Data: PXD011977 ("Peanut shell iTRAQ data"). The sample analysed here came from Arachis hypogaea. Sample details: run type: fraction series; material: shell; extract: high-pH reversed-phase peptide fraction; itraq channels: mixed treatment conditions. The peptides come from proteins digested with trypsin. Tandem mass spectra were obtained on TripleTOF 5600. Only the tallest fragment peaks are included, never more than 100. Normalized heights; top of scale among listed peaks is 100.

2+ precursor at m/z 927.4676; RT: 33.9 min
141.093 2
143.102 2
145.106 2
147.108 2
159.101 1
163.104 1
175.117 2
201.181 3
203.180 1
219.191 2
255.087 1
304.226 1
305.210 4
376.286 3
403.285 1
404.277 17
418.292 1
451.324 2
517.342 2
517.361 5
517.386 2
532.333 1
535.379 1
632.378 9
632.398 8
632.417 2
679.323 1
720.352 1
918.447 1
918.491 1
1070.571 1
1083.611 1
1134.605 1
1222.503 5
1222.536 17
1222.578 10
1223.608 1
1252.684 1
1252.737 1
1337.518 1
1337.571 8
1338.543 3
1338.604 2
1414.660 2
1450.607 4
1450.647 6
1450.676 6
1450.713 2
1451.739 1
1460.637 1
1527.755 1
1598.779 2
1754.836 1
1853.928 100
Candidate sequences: {"(itraq8)-VLN(deam)GMWQTSGGWGR": "60%"}
Precursor neutral mass: 1852.921 Da
Peaks accounted for:
1853.928: precursor
404.277: b1
1222.536: y11
632.398: b3
1337.571: y12
1450.647: y13
517.361: b2
305.210: intact tag
376.286: a1
175.117: y1
918.447: precursor-H2O^2+
720.352: y7
1134.605: b7